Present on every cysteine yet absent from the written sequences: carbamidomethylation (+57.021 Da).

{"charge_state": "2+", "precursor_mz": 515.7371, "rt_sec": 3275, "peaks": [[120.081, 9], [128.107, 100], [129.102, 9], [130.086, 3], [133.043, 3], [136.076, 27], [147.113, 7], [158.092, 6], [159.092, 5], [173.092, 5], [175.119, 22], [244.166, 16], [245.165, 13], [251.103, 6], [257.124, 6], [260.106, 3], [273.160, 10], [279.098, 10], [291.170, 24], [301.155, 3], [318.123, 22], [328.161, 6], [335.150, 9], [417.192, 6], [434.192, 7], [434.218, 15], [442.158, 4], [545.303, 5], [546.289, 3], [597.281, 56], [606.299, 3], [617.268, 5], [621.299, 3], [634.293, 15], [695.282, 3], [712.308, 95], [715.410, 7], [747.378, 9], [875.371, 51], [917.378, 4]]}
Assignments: [(128.107, "a1"), (133.043, "C(cam) immonium"), (136.076, "Y immonium"), (158.092, "y1-NH3"), (175.119, "y1"), (251.103, "YD-CO internal"), (260.106, "VC internal"), (279.098, "YD internal"), (291.170, "a2"), (301.155, "b2-H2O"), (318.123, "y2-NH3"), (335.150, "y2"), (417.192, "y3-NH3"), (434.192, "b3"), (434.218, "y3"), (442.158, "YDY internal"), (597.281, "y4"), (695.282, "y5-NH3"), (712.308, "y5"), (875.371, "y6")]
First choice: (+42.01)-LYDYVCR
Assignment confidence: 99%
Modifications: acetylation on the N-terminus
Theoretical neutral mass: 1029.4590 Da
Precursor mass error: +0.7 ppm
Matched intensity: 77%
Bond coverage: 6 of 6
Protein match: Synemin (SYNM, O15061)
Position in protein: 22-28
Organism: Homo sapiens
Measured neutral mass: 1029.460 Da

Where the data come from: The sample was obtained from Homo sapiens. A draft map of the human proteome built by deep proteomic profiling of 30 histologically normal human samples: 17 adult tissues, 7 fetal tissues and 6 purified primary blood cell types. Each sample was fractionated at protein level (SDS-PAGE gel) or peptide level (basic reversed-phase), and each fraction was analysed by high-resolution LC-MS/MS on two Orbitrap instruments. Sample conditions: clinical group: histologically normal; time: adult; material: prostate; extract: SDS-PAGE gel protein fractionation; method: gel fractionation, LTQ Orbitrap Elite; fraction: 06. Proteins were digested with trypsin. Fragmentation used: HCD.